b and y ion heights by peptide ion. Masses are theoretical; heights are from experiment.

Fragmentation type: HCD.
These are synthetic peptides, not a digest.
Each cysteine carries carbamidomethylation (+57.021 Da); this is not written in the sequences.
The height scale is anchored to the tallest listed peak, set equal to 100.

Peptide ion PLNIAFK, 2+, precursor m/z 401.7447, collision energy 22
147.113  32 = y1
211.144  39 = b2
325.187  10 = b3
365.218  9 = y3
478.302  9 = y4
509.308  13 = b5
592.345  100 = y5
705.429  84 = y6

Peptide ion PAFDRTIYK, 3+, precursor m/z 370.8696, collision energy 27
147.113  23 = y1
169.097  12 = b2
294.150  2 = b5²⁺
310.176  15 = y2
340.708  8 = y5²⁺
344.674  9 = b6²⁺
398.222  4 = y6²⁺
401.216  9 = b7²⁺
471.756  46 = y7²⁺
482.748  2 = b8²⁺
507.274  100 = y8²⁺
688.341  4 = b6
795.436  3 = y6
801.425  9 = b7

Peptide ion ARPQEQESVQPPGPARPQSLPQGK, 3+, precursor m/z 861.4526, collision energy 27
147.113  8 = y1
204.134  27 = y2
228.146  10 = b2
332.193  11 = y3
420.204  4 = b7²⁺
429.246  66 = y4
463.720  8 = b8²⁺
513.254  6 = b9²⁺
577.283  9 = b10²⁺
582.299  4 = b5
625.810  3 = b11²⁺
666.873  5 = y13²⁺
710.358  10 = b6
715.399  100 = y14²⁺
779.428  4 = y15²⁺
839.401  7 = b7
854.473  3 = y8
864.942  6 = b16²⁺
926.433  12 = b8
1021.014  6 = b19²⁺
1025.501  20 = b9
1077.556  64 = b20²⁺
1153.560  51 = b10
1178.106  4 = y22²⁺
1190.112  16 = b22²⁺
1218.623  10 = b23²⁺
1332.738  19 = y13
1429.791  21 = y14

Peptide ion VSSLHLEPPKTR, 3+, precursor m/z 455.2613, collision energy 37
175.119  17 = y1
187.108  5 = b2
276.167  5 = y2
299.687  14 = y5²⁺
404.262  5 = y3
420.751  1 = y7²⁺
480.761  1 = b9²⁺
489.280  20 = y8²⁺
501.314  23 = y4
524.283  2 = b5
545.822  1 = y9²⁺
589.338  2 = y10²⁺
598.367  100 = y5
632.854  6 = y11²⁺
637.367  1 = b6
727.410  25 = y6
766.409  1 = b7
840.494  30 = y7
960.515  1 = b9
977.553  6 = y8
1090.637  1 = y9

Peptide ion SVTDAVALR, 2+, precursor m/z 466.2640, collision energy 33
175.119  10 = y1
187.108  25 = b2
229.658  1 = y4²⁺
288.155  3 = b3
288.203  3 = y2
322.690  1 = y6²⁺
359.240  15 = y3
373.214  1 = y7²⁺
403.182  1 = b4
458.309  18 = y4
474.219  1 = b5
529.346  48 = y5
644.373  31 = y6
745.420  100 = y7
844.489  1 = y8

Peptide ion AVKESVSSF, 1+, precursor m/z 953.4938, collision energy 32
166.086  8 = y1
171.113  29 = b2
253.118  10 = y2
299.208  21 = b3
340.150  8 = y3
428.250  100 = b4
515.282  63 = b5
614.351  48 = b6
701.383  15 = b7
783.388  69 = y7
788.415  11 = b8

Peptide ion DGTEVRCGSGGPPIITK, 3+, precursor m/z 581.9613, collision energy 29
147.113  11 = y1
173.056  11 = b2
248.160  21 = y2
274.103  12 = b3
334.721  27 = y6²⁺
361.245  12 = y3
363.231  5 = y7²⁺
391.742  2 = y8²⁺
403.146  4 = b4
538.725  2 = b11²⁺
543.784  1 = y11²⁺
571.381  26 = y5
621.835  41 = y12²⁺
635.778  2 = b13²⁺
658.315  3 = b6
668.434  32 = y6
671.369  85 = y13²⁺
692.320  1 = b14²⁺
725.456  13 = y7
735.890  100 = y14²⁺
748.862  2 = b15²⁺
782.477  29 = y8
786.414  29 = y15²⁺
814.925  6 = y16²⁺
869.509  5 = y9
875.368  4 = b8
926.531  4 = y10
962.400  3 = b9
1019.421  2 = b10
1076.443  6 = b11
1086.561  2 = y11

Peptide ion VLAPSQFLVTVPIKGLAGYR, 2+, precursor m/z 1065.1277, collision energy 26
175.119  2 = y1
213.160  5 = b2
284.197  3 = b3
395.204  3 = y3
466.241  3 = y4
579.325  1 = y5
596.340  6 = b6
636.346  6 = y6
693.927  1 = y13²⁺
743.409  10 = b7
764.441  3 = y7
767.461  2 = y14²⁺
831.490  3 = y15²⁺
856.493  10 = b8
875.007  1 = y16²⁺
923.533  100 = y17²⁺
955.561  9 = b9
959.051  38 = y18²⁺
974.578  63 = y9
1015.594  4 = y19²⁺
1056.609  12 = b10
1073.647  13 = y10
1155.677  4 = b11
1174.694  38 = y11
1273.763  24 = y12
1386.847  17 = y13
1533.915  11 = y14
1661.974  1 = y15
1664.015  2 = b16
1735.052  1 = b17
1749.006  1 = y16
1846.058  4 = y17